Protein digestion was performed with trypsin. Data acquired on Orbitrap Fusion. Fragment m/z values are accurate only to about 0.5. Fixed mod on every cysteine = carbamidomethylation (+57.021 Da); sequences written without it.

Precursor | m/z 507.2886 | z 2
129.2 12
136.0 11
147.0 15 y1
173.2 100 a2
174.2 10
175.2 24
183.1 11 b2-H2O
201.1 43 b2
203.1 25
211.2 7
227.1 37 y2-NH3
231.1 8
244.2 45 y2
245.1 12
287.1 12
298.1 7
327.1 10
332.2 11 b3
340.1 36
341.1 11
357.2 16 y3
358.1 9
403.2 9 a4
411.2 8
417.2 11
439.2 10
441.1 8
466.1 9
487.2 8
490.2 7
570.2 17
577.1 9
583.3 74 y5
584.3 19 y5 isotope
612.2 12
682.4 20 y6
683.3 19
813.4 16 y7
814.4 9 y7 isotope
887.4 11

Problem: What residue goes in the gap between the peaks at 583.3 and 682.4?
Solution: The gap is 99.1, which matches valine (V), residue mass 99.1.

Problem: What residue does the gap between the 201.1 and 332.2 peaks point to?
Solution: The separation is 131.1, consistent with methionine (M) at residue mass 131.0.

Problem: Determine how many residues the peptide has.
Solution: Residues: 9.

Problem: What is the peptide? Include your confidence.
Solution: SLMVPELPK (high)

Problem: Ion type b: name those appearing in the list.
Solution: b2 and b3.

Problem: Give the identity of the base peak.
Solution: The signal at m/z 173.2 corresponds to a2, namely the first 2 residues (SL), charge 1+, minus CO.

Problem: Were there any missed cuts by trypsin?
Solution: None.